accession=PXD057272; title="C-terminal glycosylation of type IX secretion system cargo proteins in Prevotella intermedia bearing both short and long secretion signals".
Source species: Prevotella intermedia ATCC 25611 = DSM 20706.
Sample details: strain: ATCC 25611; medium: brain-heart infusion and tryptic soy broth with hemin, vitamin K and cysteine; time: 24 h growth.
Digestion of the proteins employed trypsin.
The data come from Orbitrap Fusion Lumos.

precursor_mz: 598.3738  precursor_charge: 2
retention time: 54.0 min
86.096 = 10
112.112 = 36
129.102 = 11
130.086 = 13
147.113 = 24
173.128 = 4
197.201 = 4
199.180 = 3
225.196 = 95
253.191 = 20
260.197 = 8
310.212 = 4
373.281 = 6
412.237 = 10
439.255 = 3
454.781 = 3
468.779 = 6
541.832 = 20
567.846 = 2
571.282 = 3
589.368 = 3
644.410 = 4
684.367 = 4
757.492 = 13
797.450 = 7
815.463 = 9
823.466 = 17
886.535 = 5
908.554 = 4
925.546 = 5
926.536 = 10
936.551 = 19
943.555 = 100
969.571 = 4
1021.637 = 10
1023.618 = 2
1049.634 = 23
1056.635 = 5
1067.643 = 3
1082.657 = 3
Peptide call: no peptide assigned